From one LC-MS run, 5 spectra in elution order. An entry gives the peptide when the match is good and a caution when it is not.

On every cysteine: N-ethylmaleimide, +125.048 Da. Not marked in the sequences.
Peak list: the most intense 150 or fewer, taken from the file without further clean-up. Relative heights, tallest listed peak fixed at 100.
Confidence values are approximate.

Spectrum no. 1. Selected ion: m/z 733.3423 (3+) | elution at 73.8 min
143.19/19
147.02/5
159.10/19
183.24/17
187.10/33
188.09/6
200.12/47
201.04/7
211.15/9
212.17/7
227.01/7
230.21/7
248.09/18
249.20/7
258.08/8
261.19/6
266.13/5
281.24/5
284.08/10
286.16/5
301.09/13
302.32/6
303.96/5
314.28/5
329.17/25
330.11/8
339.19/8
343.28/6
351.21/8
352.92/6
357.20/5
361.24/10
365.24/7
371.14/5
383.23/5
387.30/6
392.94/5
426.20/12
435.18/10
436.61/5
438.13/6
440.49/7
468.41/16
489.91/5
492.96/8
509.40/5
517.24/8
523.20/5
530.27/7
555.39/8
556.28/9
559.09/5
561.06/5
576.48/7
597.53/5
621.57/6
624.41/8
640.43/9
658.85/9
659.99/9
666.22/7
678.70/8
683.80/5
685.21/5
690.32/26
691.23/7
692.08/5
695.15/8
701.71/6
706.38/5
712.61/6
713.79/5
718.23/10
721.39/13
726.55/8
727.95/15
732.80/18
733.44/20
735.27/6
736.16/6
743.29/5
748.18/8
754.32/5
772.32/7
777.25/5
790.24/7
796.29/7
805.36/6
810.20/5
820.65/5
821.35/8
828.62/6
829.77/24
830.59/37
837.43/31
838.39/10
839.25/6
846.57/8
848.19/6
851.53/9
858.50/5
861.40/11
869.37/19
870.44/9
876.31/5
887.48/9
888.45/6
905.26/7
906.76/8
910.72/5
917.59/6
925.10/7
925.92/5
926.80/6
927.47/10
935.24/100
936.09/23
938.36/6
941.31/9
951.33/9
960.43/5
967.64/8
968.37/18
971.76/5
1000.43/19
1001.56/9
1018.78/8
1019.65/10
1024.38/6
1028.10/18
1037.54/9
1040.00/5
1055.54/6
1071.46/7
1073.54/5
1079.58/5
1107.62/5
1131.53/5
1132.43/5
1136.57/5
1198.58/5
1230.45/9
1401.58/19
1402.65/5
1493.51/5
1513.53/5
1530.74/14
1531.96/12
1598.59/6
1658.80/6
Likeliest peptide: AAGEPIKEGDNDYFTCITK at M+1
Assignment confidence: high
Could also be: none close
Formula: C96H145N23O34S
Calculated monoisotopic mass: 2196.0045 Da
Stretches of unproven order: G9-D10, N11-D12, T15-C16
Annotated peaks: 143.19 (b2); 147.02 (y1); 200.12 (b3); 248.09 (y2); 329.17 (b4); 361.24 (y3); 426.20 (b5); 690.32 (y5); 691.23 (y5 M+1); 754.32 (b14++); 829.77 (y13++); 837.43 (y6); 838.39 (y6 M+1); 935.24 (y15++); 968.37 (b10); 1000.43 (y7); 1001.56 (y7 M+1); 1028.10 (y17++); 1401.58 (y11); 1402.65 (y11 M+1); 1530.74 (y12); 1658.80 (y13)

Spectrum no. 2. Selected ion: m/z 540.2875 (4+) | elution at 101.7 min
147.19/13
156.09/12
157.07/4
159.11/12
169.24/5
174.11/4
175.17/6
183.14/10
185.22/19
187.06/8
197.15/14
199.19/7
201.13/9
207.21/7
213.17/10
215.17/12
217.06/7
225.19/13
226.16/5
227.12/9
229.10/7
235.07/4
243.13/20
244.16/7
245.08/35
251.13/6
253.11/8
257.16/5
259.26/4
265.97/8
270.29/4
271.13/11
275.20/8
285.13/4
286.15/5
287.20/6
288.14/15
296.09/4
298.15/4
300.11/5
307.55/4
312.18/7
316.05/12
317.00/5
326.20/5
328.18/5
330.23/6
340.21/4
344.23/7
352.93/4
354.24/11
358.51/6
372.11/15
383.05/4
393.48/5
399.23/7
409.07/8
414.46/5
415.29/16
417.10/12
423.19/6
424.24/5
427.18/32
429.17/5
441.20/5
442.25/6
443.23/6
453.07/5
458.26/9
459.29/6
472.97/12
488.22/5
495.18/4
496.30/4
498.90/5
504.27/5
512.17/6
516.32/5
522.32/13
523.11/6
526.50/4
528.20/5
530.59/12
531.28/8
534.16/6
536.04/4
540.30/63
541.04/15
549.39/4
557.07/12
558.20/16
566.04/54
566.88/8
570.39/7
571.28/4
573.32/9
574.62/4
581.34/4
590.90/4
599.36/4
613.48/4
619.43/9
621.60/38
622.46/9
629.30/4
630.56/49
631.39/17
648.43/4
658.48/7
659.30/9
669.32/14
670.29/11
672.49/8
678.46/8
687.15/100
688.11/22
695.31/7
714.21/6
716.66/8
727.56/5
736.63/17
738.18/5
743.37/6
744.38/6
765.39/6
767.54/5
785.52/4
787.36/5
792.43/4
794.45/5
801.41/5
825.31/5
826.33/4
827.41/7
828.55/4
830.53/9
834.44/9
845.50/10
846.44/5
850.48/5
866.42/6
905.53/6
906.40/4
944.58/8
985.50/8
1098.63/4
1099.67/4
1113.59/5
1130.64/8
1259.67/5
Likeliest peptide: [Acetyl]-EVTWEVLEGEVEKEALKK
Assignment confidence: fairly high
Could also be: none close
Formula: C97H156N22O33
Calculated monoisotopic mass: 2157.1205 Da
Protein's organism: Homo sapiens
Stretches of unproven order: E1-V2, V6-L7, G9-E10, E12-L16
Annotated peaks: 147.19 (y1); 159.11 (immonium W); 243.13 (a2); 271.13 (b2); 275.20 (y2); 354.24 (b3-H2O); 372.11 (b3); 472.97 (y8++); 558.20 (b4); 566.04 (y10++); 630.56 (y11++); 659.30 (a5); 669.32 (b5-H2O); 687.15 (b5 or y12++); 736.63 (y13++); 845.50 (y7); 846.44 (y7 M+1); 944.58 (y8 or y16++); 1130.64 (y10); 1259.67 (y11)

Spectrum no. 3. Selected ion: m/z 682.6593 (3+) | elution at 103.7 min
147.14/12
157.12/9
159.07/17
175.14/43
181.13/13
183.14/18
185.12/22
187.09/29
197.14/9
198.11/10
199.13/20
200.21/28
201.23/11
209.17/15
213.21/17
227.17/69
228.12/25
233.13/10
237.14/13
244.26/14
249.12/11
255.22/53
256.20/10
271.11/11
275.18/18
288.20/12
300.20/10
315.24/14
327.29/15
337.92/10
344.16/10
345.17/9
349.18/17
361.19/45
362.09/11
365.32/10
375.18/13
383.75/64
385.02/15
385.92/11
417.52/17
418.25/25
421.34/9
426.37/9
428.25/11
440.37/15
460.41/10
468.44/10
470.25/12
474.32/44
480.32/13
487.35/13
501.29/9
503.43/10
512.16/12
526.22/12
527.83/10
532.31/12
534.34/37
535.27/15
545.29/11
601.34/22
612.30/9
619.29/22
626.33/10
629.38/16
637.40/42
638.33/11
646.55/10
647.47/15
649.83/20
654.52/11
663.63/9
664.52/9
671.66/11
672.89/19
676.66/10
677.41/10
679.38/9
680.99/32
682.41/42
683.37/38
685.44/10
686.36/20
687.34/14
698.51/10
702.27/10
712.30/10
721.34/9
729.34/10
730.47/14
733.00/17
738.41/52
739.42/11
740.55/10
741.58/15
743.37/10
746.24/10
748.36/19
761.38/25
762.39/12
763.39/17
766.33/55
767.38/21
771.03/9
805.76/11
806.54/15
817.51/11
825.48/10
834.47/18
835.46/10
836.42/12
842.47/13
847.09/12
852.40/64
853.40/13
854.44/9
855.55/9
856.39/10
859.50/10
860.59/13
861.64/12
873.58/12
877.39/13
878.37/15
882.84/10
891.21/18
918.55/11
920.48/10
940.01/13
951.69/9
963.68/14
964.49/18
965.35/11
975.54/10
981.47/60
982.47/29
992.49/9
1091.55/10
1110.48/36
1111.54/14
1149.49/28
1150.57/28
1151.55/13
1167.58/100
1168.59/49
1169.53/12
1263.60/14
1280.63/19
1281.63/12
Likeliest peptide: [Acetyl]-VLYSNM[Oxidation]LGEENTYLWR
Assignment confidence: medium
Could also be: none close
Annotated peaks: 157.12 (y1-H2O); 159.07 (immonium W); 175.14 (y1); 227.17 (a2); 237.14 (b2-H2O); 255.22 (b2); 344.16 (y2-NH3); 361.19 (y2); 362.09 (y2 M+1); 383.75 (b6++); 418.25 (b3); 474.32 (y3); 601.34 (b5-H2O); 619.29 (b5); 637.40 (y4); 638.33 (y4 M+1); 721.34 (y5-NH3); 738.41 (y5); 739.42 (y5 M+1); 748.36 (b6-H2O); 766.33 (b6); 767.38 (b6 M+1); 834.47 (y6-H2O or b14-H2O++); 852.40 (y6); 853.40 (y6 M+1); 964.49 (y7-NH3); 965.35 (y7-NH3 M+1); 981.47 (y7); 982.47 (y7 M+1); 1110.48 (y8); 1111.54 (y8 M+1); 1167.58 (y9); 1168.59 (y9 M+1); 1280.63 (y10); 1281.63 (y10 M+1)

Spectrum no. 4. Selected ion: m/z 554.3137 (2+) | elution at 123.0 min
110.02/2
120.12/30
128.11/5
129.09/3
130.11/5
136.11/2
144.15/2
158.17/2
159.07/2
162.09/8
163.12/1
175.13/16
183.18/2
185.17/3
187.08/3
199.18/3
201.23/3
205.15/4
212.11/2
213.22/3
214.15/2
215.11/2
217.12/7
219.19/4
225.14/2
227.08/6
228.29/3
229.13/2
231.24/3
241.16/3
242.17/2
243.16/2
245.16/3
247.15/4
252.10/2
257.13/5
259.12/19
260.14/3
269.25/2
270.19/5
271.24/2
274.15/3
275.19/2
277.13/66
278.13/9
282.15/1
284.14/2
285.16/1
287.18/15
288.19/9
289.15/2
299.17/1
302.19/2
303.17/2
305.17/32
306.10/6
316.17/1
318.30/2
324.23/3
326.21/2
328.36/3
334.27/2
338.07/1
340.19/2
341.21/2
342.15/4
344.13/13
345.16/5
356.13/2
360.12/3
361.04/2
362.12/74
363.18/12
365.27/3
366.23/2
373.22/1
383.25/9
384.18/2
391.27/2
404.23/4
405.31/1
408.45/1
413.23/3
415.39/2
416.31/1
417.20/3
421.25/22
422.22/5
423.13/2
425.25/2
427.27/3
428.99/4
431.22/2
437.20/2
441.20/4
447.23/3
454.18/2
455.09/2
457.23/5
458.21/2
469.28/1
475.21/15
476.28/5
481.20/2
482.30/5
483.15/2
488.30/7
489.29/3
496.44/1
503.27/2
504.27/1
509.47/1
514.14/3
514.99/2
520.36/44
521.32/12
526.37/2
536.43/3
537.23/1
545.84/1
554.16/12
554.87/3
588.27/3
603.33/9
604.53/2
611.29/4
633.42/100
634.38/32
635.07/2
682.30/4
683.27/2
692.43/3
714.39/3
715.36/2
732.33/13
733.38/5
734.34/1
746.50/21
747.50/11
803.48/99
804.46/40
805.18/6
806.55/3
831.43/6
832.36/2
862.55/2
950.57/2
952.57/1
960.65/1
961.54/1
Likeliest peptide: [Acetyl]-DFGLLVFVR
Assignment confidence: medium
Could also be: none close
Annotated peaks: 120.12 (immonium F); 130.11 (a1); 175.13 (y1); 257.13 (y2-NH3); 274.15 (y2); 277.13 (a2); 287.18 (b2-H2O); 305.17 (b2); 344.13 (b3-H2O); 362.12 (b3); 363.18 (b3 M+1); 404.23 (y3-NH3); 405.31 (y3-NH3 M+1); 421.25 (y3); 422.22 (y3 M+1); 457.23 (b4-H2O); 458.21 (b4-H2O M+1); 475.21 (b4); 476.28 (b4 M+1); 503.27 (y4-NH3); 520.36 (y4); 521.32 (y4 M+1); 588.27 (b5); 633.42 (y5); 634.38 (y5 M+1); 746.50 (y6); 747.50 (y6 M+1); 803.48 (y7); 804.46 (y7 M+1)

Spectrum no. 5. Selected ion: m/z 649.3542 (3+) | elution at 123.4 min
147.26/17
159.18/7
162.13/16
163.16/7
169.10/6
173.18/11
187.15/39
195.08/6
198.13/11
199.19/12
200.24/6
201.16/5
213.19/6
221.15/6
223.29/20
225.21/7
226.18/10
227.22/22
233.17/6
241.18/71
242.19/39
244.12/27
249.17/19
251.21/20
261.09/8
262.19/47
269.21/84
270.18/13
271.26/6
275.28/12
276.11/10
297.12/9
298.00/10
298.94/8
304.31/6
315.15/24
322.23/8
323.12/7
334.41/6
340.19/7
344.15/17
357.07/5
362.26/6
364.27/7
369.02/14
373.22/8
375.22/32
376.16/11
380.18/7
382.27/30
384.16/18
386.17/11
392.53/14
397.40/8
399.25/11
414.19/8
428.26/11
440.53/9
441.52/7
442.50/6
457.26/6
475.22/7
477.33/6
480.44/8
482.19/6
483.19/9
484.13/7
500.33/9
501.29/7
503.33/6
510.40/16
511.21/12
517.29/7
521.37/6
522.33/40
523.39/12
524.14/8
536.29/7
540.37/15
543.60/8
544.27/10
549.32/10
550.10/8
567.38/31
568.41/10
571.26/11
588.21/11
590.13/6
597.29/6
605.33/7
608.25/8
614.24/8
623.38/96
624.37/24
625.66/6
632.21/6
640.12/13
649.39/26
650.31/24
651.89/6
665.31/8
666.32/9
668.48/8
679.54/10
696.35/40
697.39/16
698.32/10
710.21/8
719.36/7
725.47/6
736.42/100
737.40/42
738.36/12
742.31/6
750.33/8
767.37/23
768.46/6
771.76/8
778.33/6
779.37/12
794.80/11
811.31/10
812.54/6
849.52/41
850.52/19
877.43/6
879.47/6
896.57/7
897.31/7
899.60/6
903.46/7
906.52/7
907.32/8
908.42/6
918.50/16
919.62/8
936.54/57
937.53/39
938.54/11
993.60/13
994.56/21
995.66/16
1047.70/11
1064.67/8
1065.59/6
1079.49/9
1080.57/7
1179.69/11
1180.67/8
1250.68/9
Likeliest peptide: [Acetyl]-LLLQGEADQSLLTFIDK
Assignment confidence: medium
Could also be: none close
Annotated peaks: 147.26 (y1); 241.18 (a2); 244.12 (y2-H2O); 251.21 (b2-H2O); 262.19 (y2); 269.21 (b2); 364.27 (b3-H2O); 375.22 (y3); 376.16 (y3 M+1); 382.27 (b3); 510.40 (b4); 522.33 (y4); 523.39 (y4 M+1); 549.32 (b10++ or b5-H2O); 567.38 (b5); 568.41 (b5 M+1); 605.33 (y5-H2O); 623.38 (y5); 624.37 (y5 M+1); 696.35 (b6); 697.39 (b6 M+1); 736.42 (y6); 737.40 (y6 M+1); 767.37 (b7); 768.46 (b7 M+1); 849.52 (y7); 850.52 (y7 M+1); 936.54 (y8); 937.53 (y8 M+1); 1064.67 (y9); 1065.59 (y9 M+1); 1179.69 (y10); 1180.67 (y10 M+1); 1250.68 (y11)

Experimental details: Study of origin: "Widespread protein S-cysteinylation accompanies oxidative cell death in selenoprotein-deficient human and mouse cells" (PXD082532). Species listed for the study: Homo sapiens and Mus musculus. In situ TCA precipitation, lysis with NEM thiol blocking, acetone re-precipitation, in-gel trypsin digestion; C18 nanoLC 130-min gradient, Orbitrap Fusion Lumos with FAIMS (-40/-55/-70 V), DDA with HCD and ion-trap MS2. Conditions of this sample: extract: in-gel tryptic digest. Cleavage enzyme: trypsin. Instrument: Orbitrap Fusion Lumos; fragmentation: HCD. The fragment scans are low resolution (about ±0.5 m/z).